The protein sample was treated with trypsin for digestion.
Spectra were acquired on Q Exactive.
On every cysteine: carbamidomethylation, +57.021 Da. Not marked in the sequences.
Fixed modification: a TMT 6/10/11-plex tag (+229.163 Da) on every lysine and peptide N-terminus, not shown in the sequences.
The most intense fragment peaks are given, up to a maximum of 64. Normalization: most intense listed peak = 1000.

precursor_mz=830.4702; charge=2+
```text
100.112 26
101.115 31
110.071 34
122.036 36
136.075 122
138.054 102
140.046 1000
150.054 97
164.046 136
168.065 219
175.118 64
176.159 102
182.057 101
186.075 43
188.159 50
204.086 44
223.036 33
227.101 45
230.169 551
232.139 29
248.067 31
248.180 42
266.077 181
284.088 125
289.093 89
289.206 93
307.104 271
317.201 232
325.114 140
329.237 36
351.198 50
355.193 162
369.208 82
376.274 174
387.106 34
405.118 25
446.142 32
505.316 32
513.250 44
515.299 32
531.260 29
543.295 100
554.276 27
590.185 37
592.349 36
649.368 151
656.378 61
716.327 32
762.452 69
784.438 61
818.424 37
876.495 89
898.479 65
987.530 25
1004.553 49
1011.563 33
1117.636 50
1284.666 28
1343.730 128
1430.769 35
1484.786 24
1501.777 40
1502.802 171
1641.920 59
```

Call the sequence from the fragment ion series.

The precursor ion at m/z 830.4702 carries charge 2+, so its neutral mass is 1658.926 Da.

Take water plus a proton (19.018) as the start and read the y series from the C-terminus:
y1 376.274: +357.256 = K(+229.16)
y2 505.316: +129.042 = E
y3 592.349: +87.033 = S
y4 649.368: +57.019 = G
y5 762.452: +113.084 = L/I
y6 876.495: +114.043 = N
y7 1004.553: +128.058 = Q
y8 1117.636: +113.083 = L/I
y10 1343.730: +226.094 = perhaps E + P (order unknown)
The gap from the last y ion to the whole peptide (MH+) is 316.20, which corresponds to S with the terminal +229.16

b ladder as read from the N-terminus, with a proton (1.007) as the base:
b1 317.201: +316.194 = S with the terminal +229.16
b3 543.295: +226.094 = perhaps E + P (order unknown)
b4 656.378: +113.083 = L/I
b5 784.438: +128.060 = Q
b6 898.479: +114.041 = N
b7 1011.563: +113.084 = L/I
b 1284.666: +273.103 = perhaps C(+57.02) + L/I, or S + W (order unknown)
Delta (MH+ - H2O - last b): 357.26 = K(+229.16)

So far the sequence reads S<226.094>LQNLGSEK, with masses in place of the unread parts. I and L are not distinguished.

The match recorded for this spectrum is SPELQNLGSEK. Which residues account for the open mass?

The gap of 226.094 is PE, calculated 226.095.
Total: 1658.924 Da calculated, 1658.926 Da from the precursor.

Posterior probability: 99%
Labelled peaks: intact tag (230.169), a1 (289.206), b1 (317.201), y1 (376.274), y2 (505.316), a3 (515.299), b3 (543.295), y3 (592.349), y4 (649.368), b4 (656.378), y5 (762.452), b5 (784.438), y6 (876.495), b6 (898.479), y7-NH3 (987.530), y7 (1004.553), b7 (1011.563), y8 (1117.636), b10 (1284.666), y10 (1343.730)